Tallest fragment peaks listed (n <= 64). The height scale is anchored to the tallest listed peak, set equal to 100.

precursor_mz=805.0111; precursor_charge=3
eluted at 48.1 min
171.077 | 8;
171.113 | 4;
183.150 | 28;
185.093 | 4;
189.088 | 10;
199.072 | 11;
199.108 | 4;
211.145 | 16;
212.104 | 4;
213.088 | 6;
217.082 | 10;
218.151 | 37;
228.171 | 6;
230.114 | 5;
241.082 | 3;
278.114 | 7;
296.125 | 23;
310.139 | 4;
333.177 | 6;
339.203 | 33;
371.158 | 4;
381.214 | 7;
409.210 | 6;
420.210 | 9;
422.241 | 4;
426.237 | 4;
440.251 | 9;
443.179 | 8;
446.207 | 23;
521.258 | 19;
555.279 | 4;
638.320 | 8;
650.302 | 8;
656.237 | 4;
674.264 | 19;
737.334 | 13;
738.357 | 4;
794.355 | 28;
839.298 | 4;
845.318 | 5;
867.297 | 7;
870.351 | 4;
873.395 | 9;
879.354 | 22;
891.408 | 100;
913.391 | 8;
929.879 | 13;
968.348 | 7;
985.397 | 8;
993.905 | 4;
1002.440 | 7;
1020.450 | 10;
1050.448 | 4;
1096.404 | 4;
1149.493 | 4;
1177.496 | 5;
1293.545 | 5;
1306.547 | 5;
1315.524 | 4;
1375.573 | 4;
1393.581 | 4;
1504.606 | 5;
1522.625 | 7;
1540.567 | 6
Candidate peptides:
1. ESPLQTPTEDGSEEPGSETSDAK, carrying a sodium ion in place of a proton (+21.982 Da) at an undetermined site: 90%
From protein: Microtubule-associated protein tau (MAPT, P10636)
What each peak is: internal TP-CO (171.11) | internal PL-CO (183.15) | internal SP (185.09) | a2 (189.09) | b2-H2O (199.07) | internal TP (199.11) | internal PL (211.15) | internal QT-H2O (212.10) | b2 (217.08) | y2 (218.15) | internal QT (230.11) | b3-H2O (296.13) | y3 (333.18) | internal PLQ (339.20) | internal EPGS (371.16) | b4-H2O (409.21) | y4 (420.21) | internal SPLQ (426.24) | internal PLQT (440.25) | internal SEEP (443.18) | y9^2 (446.21) | y5 (521.26) | b5 (555.28) | b6-H2O (638.32) | y6 (650.30) | y7 (737.33) | y8 (794.36) | y17-H2O^2 (870.35) | y9-H2O (873.40) | y17^2 (879.35) | y9 (891.41) | y18^2 (929.88) | y19-NH3^2 (985.40) | y19^2 (993.91) | y10-H2O (1002.44) | y10 (1020.45) | y20^2 (1050.45) | y11 (1149.49) | b11 (1177.50) | y13 (1293.55) | b13-H2O (1375.57) | b13 (1393.58) | b14-H2O (1504.61) | b14 (1522.63)

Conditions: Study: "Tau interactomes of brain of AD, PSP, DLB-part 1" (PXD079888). Sample: Homo sapiens. Protease for the digest: trypsin. Instrument used: Q Exactive. Fragmentation used: HCD.